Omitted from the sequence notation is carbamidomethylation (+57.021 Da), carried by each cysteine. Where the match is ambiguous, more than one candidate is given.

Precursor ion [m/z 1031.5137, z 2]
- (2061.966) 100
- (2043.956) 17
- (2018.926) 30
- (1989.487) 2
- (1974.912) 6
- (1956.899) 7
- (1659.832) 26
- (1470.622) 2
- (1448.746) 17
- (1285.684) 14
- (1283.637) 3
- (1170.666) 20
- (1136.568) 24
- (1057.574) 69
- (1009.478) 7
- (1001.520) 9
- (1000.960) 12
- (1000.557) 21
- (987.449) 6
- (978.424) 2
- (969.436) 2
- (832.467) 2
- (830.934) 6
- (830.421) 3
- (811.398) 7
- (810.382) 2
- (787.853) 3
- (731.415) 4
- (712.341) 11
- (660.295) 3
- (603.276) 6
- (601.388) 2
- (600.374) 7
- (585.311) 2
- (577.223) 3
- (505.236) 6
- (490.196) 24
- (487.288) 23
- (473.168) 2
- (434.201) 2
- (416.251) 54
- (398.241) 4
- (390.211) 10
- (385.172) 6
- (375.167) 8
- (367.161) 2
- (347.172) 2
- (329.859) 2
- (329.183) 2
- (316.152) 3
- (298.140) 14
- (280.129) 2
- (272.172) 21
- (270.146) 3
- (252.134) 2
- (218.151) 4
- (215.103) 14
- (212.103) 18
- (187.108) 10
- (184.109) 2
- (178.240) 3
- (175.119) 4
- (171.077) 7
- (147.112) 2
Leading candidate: DVTSPNYDLGPATMLAPTAK
Confidence: 99%
Elemental formula: C90H144N22O31S; Theoretical neutral mass: 2061.0089 Da; Protein: Transcription elongation factor B polypeptide 3-like isoform X1 (LOC113496831, A0A7E5VUI4); Taxon: Trichoplusia ni; Neutral mass: 2061.013 Da; Residues the ladder does not order: D1-V2, P5-N6, P11-A12, P17-T18
Fragment ions: 1057.574 is y11 | 416.251 is y4 | 1659.832 is y16 | 490.196 is int PNYD | 487.288 is y5 | 1000.557 is y10 | 1170.666 is y12 | 212.103 is int PN | 1448.746 is y14 | 215.103 is b2 | 298.140 is b3-H2O | 1285.684 is y13 | 187.108 is a2 | 375.167 is int PNY | 600.374 is y6 | 385.172 is b4-H2O | 987.449 is b9-H2O | 603.276 is int PNYDL | 731.415 is y7 | 398.241 is y4-H2O | 218.151 is y2 | 316.152 is b3 | 270.146 is int PAT | 830.421 is y16(2+) | 252.134 is int PAT-H2O | 832.467 is y8 | 147.112 is y1 | 585.311 is int PATMLA | 184.109 is int PN-CO

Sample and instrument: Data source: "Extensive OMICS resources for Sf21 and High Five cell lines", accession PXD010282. Species in the dataset: Spodoptera frugiperda and Trichoplusia ni. The sample: strain: High Five; material: cells; extract: tryptic peptides, high pH reversed-phase prefractionated; method: MaxQuant Andromeda peak list, HCD FTMS. Cleavage enzyme: trypsin. The software merged each recognised isotope cluster into one peak at charge 1.